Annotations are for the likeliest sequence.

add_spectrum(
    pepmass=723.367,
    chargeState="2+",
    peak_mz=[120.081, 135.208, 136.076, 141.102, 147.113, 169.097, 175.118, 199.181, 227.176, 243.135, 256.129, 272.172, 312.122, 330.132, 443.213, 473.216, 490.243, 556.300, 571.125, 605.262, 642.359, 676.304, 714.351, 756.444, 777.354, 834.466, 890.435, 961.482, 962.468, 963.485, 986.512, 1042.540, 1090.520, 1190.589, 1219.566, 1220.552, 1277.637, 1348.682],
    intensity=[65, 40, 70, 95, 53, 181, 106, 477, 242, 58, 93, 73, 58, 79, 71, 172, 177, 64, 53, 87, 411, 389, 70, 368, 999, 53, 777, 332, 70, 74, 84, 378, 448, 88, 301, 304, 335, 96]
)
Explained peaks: 175.12 (y1 +R); 272.17 (y2 +P); 490.24 (y3 +W(diox)); 605.26 (y4 +D); 676.30 (y5 +A); 777.35 (y6 +T); 890.44 (y7 +L); 961.48 (y8 +A); 1090.52 (y9 +E); 1219.57 (y10 +E); 227.18 (b2 +LL); 556.30 (b5 +EEA); 473.22 (y3-NH3); 199.18 (a2); 714.35 (precursor-H2O++); 243.14 (internal-LE); 312.12 (internal-EEA-H2O); 330.13 (internal-EEA); 443.21 (internal-LEEA)
Best candidate: LLEEALTADW(diox)PR (confidence 0.90)
Calculated monoisotopic mass: 1444.7198 Da
Explained intensity: 63%
Source protein: Ankyrin repeat domain-containing protein 17 isoform X1 (LOC113496677, A0A7E5VUF2)
Protein's organism: Trichoplusia ni
Observed mass: 1444.719 Da

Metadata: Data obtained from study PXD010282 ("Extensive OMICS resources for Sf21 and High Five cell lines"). Species listed for the study: Spodoptera frugiperda and Trichoplusia ni. Sample conditions: strain: High Five; material: cells; extract: tryptic peptides, high pH reversed-phase prefractionated; method: MaxQuant Andromeda peak list, HCD FTMS. The sample was digested using trypsin. Fragments with a clear isotope pattern were recalculated as singly charged ions.